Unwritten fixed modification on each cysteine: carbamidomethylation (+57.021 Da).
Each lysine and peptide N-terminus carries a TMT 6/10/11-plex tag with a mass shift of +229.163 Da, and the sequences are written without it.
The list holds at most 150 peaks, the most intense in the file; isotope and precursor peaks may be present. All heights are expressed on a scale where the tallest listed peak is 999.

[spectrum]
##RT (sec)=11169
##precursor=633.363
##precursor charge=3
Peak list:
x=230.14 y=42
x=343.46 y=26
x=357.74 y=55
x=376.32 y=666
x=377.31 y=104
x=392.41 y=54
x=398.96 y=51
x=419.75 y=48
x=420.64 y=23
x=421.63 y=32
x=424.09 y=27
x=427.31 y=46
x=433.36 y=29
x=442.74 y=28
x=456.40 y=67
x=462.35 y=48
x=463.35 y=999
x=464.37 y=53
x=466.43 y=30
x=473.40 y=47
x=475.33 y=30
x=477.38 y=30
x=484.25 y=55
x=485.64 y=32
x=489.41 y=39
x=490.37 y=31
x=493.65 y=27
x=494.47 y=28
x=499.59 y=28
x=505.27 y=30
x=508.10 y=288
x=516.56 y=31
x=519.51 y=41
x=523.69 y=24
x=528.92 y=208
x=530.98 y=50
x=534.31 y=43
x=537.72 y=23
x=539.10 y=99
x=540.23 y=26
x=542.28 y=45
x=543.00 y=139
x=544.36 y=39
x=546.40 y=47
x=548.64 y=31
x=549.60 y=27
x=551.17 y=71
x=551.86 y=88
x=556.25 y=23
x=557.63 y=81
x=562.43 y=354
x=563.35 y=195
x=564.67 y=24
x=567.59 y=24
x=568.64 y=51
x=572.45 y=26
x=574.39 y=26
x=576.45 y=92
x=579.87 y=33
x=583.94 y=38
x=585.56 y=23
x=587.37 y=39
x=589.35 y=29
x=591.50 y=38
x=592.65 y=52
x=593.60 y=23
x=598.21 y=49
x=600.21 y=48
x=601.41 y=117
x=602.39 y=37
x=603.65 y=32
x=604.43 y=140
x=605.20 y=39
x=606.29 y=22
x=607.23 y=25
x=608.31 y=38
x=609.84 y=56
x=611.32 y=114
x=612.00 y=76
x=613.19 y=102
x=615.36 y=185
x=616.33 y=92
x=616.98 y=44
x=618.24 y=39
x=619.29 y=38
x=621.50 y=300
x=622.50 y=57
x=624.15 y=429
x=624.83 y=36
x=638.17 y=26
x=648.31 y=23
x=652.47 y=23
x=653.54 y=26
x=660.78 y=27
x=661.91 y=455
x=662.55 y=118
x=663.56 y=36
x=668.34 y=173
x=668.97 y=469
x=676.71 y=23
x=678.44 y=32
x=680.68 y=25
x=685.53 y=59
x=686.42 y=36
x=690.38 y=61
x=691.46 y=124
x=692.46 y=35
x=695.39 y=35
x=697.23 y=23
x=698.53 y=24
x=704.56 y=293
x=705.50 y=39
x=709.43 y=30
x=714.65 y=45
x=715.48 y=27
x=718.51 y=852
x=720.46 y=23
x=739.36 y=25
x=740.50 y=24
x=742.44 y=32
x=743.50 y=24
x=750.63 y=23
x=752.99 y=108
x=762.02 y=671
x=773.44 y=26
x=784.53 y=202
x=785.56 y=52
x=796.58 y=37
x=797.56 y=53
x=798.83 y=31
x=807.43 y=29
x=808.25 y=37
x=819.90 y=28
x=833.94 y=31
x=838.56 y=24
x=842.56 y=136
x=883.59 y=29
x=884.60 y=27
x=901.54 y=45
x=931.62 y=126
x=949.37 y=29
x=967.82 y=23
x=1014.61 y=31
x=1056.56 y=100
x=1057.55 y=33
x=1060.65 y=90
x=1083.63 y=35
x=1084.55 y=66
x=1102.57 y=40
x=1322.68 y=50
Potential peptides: {"IITQVFEM(ox)DISK": "99%"}
Mods: oxidation on M8; Share of listed intensity explained: 39%; Protein's organism: Homo sapiens; Observed mass: 1897.067 Da; Order not shown by the fragments: I1-I2, T3-Q4
Annotation: 376.32 y1 | 463.35 y2 | 576.45 y3 | 691.46 y4 | 838.56 y5 | 456.40 b2 | 685.53 b4 | 784.53 b5 | 931.62 b6 | 1060.65 b7 | 604.43 b8^2 | 1322.68 b9 | 661.91 b9^2 | 718.51 b10^2 | 762.02 b11^2 | 752.99 b11-18^2 | 377.31 y1 M+1 | 464.37 y2 M+1 | 692.46 y4 M+1 | 785.56 b5 M+1

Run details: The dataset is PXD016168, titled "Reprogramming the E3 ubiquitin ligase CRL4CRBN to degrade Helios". Sample species: Homo sapiens. Conditions of this sample: run type: fraction series; strain: Jurkat; material: cells; health: T-cell acute lymphoblastic leukemia cell line; time: 4 hours; tmt channels: vehicle (DMSO) x3, ALV1 1 µM, ALV2 1 µM; fraction: 10. Enzyme used for proteolysis: trypsin. These are CID spectra acquired on Orbitrap Fusion Lumos. Fragment tolerance: 0.5 m/z.